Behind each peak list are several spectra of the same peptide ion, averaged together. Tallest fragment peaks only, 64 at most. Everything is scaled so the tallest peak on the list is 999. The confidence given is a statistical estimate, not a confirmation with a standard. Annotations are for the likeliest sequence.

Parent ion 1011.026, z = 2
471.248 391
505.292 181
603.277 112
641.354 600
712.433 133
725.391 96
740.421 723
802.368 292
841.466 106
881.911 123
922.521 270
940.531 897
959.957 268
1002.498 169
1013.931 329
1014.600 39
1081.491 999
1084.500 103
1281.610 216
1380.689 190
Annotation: {"471.25": "b4", "603.28": "y5", "641.35": "b6", "712.43": "a7", "740.42": "b7", "841.47": "b8", "881.91": "y16-NH3++", "922.52": "b9-H2O", "940.53": "b9", "1002.50": "prec-NH3++", "1081.49": "y9", "1281.61": "y11", "1380.69": "y12"}
Shortlist:
- KINDAVVTVPAYFNDAQR 90%
Modifications: none
Chemical formula: C90H141N25O28
Calculated monoisotopic mass: 2020.0378 Da
Explained intensity: 79%
Backbone bonds with an ion: 6 of 17
Order taken from the database: K1-D4, A5-V6, P10-F13, N14-R18

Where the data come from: The sample is from Zea mays. The peptide ions were fragmented by CID.